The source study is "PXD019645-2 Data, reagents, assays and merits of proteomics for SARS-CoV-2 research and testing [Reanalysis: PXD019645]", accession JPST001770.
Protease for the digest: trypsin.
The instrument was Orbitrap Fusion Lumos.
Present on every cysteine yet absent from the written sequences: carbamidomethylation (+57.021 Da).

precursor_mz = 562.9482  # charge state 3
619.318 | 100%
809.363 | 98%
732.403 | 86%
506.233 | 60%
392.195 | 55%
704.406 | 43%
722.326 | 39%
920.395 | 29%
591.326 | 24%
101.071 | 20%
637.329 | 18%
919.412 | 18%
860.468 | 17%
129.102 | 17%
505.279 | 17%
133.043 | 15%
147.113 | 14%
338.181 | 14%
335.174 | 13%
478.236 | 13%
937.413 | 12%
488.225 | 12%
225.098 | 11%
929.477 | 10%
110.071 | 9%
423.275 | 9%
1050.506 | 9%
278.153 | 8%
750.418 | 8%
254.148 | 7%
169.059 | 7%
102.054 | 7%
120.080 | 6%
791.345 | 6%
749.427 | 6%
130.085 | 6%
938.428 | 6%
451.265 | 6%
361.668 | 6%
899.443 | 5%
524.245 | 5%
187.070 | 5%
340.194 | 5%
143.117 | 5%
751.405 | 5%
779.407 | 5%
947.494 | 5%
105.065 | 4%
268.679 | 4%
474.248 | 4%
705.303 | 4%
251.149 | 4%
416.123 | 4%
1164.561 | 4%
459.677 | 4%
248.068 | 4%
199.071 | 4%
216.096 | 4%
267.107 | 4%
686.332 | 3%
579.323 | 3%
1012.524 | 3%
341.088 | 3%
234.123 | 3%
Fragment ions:
619.318  b6-H2O
809.363  y8
732.403  b7-H2O
506.233  b5-H2O
392.195  y4
722.326  y7
920.395  y9-NH3
101.071  imm(Q)
637.329  b6
919.412  y9-H2O
860.468  b8-H2O
129.102  y1-H2O
505.279  y5
133.043  imm(C(cam))
147.113  y1
338.181  ISH internal
335.174  y3
937.413  y9
225.098  SH internal
110.071  imm(H)
1050.506  y10
278.153  y2
750.418  b7
169.059  b2-H2O
102.054  a1
791.345  y8-H2O
130.085  y1-NH3
451.265  ISHL internal
361.668  y7^2
524.245  b5
187.070  b2
947.494  b9-H2O
474.248  b9-H2O^2
705.303  y7-NH3
251.149  HL internal
248.068  SC internal
216.096  QS internal
Peptide: EGISHLIQSCGLGGMK
Confidence in the match: secure, 99%
PTMs: only the fixed ones
Error: -0.1 ppm
Observed mass: 1685.823 Da